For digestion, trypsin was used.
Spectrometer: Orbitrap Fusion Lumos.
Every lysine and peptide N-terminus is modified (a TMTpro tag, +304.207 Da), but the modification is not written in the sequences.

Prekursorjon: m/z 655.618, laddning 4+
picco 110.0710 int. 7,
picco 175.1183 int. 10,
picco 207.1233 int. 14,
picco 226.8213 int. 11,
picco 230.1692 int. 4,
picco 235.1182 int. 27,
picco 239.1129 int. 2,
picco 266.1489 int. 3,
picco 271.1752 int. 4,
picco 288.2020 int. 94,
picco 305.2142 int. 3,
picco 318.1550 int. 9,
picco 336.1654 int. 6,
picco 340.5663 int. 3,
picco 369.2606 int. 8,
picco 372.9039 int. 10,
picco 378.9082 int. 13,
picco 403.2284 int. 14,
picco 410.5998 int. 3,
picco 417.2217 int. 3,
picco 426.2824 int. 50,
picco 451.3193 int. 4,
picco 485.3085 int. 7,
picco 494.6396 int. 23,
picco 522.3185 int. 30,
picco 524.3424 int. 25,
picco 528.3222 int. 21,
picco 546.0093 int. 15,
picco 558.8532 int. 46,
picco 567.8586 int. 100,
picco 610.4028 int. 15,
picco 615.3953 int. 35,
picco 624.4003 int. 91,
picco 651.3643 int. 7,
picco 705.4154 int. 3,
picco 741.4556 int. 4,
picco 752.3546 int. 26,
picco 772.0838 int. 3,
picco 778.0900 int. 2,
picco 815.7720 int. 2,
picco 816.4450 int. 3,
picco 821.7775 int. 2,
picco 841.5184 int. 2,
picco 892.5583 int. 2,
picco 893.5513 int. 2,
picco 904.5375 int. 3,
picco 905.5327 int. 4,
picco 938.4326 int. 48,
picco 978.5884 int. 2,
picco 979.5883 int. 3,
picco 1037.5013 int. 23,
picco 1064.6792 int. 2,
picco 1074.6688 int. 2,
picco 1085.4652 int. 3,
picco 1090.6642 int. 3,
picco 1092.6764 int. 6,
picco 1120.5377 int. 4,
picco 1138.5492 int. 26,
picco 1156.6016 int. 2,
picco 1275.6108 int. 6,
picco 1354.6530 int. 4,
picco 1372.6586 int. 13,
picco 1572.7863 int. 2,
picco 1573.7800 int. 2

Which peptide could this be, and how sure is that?
KNPVSIPHTVWYADDIR
Estimated confidence: confident

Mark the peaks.
567.8586 b5++ | 288.2020 y2+ | 624.4003 b6++ | 426.2824 b2++ | 938.4326 y7+ | 558.8532 b5-H2O++ | 615.3953 b6-H2O++ | 235.1182 internal PH | 752.3546 y6+ | 1138.5492 y9+ | 524.3424 b4++ | 1037.5013 y8+ | 494.6396 b8+++ | 528.3222 b9+++ | 403.2284 y3+ | 207.1233 internal PH-CO | 1372.6586 y11+ | 175.1183 y1+ | 318.1550 internal PHT-H2O | 369.2606 b1++ | 651.3643 precursor-NH3++++ | 110.0710 imm. H | 336.1654 internal PHT | 1275.6108 y10+ | 1120.5377 y9-H2O+ | 741.4556 b8++ | 271.1752 y2-NH3+ | 1354.6530 y11-H2O+ | 305.2142 cleaved tag | 778.0900 b15+++ | 1573.7800 y13+ 13C | 239.1129 internal HT | 1572.7863 y13+ | 841.5184 b10++

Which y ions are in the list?
y1, y2, y3, y6, y7, y8, y9, y10, y11 and y13.

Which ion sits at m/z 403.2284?
Ion: y3+. m/z: 403.2284. Corresponds to the last 3 residues (DIR), charge 1+.

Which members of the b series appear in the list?
b1, b2, b4, b5, b6, b8, b9, b10 and b15.